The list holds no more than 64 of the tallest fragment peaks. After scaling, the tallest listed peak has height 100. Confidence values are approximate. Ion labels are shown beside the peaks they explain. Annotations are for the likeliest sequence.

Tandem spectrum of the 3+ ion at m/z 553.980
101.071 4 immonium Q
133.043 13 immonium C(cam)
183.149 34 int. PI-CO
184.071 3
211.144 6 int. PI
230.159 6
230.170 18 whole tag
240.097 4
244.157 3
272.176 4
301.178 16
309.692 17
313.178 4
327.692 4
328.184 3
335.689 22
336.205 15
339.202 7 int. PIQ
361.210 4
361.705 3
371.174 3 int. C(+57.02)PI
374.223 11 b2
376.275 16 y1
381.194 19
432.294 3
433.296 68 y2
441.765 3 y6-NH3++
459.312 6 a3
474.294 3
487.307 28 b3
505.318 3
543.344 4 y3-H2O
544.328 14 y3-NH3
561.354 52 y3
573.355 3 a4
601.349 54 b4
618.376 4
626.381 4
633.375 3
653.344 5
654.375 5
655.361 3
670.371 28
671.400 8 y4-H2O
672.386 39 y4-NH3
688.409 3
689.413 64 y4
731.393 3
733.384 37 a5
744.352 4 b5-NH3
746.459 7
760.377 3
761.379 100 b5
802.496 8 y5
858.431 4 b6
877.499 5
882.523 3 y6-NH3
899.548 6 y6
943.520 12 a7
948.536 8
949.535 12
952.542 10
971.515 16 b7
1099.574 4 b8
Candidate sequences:
1. (+229.16)-SGINC(+57.02)PIQQGK(+229.16) 99%
Chemical formula: C65[13C]8H124N18[15N]2O21S
Matched intensity: 73%
Bond coverage: 9 of 10
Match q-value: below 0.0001
Source protein: NPC intracellular cholesterol transporter 2 (NPC2, M3X1L5)
Residues: 95-105
Protein's organism: Felis catus
Precursor neutral mass: 1658.918 Da
Residues whose order the peaks leave open: S1-G2

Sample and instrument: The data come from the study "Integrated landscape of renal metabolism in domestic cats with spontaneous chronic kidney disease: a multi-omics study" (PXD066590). The material is from Felis catus. Recorded for this sample: material: kidney cortex. The protease here was trypsin. Acquired on Orbitrap Fusion Lumos.